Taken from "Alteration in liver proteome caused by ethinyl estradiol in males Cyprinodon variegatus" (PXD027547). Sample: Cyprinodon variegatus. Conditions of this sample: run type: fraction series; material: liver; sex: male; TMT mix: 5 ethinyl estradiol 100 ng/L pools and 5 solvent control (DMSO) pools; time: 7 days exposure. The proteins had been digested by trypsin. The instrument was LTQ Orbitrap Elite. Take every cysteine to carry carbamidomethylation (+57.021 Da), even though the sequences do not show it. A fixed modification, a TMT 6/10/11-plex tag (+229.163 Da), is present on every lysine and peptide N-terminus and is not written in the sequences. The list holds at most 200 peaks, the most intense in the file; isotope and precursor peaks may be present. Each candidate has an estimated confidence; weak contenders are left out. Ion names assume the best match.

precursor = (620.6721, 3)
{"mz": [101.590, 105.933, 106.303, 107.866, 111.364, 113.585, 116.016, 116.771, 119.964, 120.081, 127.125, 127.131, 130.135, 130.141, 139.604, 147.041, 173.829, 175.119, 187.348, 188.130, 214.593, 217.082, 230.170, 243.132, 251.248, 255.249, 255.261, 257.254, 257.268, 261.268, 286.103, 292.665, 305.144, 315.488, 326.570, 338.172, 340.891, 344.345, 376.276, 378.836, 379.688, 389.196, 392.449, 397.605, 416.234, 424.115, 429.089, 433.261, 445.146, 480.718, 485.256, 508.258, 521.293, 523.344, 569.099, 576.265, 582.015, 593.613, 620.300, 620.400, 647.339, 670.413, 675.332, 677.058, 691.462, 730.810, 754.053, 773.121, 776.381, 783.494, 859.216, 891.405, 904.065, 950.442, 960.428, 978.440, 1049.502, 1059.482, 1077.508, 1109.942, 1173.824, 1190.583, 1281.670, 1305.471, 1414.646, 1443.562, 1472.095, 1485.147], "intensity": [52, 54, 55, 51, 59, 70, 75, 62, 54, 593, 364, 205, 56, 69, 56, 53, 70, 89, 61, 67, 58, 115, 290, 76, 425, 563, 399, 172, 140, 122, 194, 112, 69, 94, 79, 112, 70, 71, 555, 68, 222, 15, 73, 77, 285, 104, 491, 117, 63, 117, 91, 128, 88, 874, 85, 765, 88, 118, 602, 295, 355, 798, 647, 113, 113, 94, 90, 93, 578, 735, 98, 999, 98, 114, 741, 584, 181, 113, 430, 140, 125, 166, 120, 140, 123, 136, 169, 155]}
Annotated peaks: 376.28 -> y1 +K, 523.34 -> y2 +F, 670.41 -> y3 +F, 783.49 -> y4 +L, 416.23 -> b2 +GE, 576.27 -> b3 +C, 675.33 -> b4 +V, 776.38 -> b5 +T, 891.41 -> b6 +D, 978.44 -> b7 +S, 1077.51 -> b8 +V, 1190.58 -> b9 +L, 960.43 -> b7-H2O, 647.34 -> a4, 950.44 -> a7, 217.08 -> int. TD, 120.08 -> immonium F, 230.17 -> tag ion, 127.13 -> reporter, 127.13 -> reporter, 130.14 -> reporter, 130.14 -> reporter
Possible sequences:
1. GECVTDSVLFFK [near certain, 99%]
Modifications: only the fixed ones
Precursor mass error: +2.2 ppm
Matched intensity: 54%
Backbone bonds with an ion: 10 of 11
Order not fixed by the main ion series: G1-E2